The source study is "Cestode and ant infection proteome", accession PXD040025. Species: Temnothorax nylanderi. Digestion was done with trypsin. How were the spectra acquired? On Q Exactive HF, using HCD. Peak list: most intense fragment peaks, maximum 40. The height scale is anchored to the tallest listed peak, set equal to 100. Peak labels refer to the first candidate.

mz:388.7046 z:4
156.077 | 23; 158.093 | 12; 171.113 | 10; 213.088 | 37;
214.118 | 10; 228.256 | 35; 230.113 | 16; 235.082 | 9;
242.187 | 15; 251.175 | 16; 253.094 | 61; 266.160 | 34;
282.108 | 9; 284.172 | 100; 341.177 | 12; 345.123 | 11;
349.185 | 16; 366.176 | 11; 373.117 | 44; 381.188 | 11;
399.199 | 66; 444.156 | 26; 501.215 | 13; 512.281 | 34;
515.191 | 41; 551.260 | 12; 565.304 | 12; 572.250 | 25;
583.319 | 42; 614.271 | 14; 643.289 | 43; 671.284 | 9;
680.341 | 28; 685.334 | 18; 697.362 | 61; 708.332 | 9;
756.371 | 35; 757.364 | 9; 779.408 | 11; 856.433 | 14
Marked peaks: internal AV (171.113) | internal PD (213.088) | internal VN (214.118) | b2 (242.187) | internal DH (253.094) | y2-H2O (266.160) | y2 (284.172) | y6(2+) (349.185) | internal IDH (366.176) | internal PDC(+57.02) (373.117) | y3-H2O (381.188) | y3 (399.199) | internal PDC(+57.02)A (444.156) | internal KPDC(+57.02) (501.215) | y4 (512.281) | internal PDC(+57.02)AA (515.191) | y5-H2O (565.304) | y5 (583.319) | y6-NH3 (680.341) | b6 (685.334) | y6 (697.362) | b7 (756.371) | y7-NH3 (779.408)
Proposed sequence: LKPDC(+57.02)AAVNAIDHK
Estimated probability: 99%
Calculated mass: 1550.7875 Da | Precursor error: +1.1 ppm | Bonds covered: 8 of 13 | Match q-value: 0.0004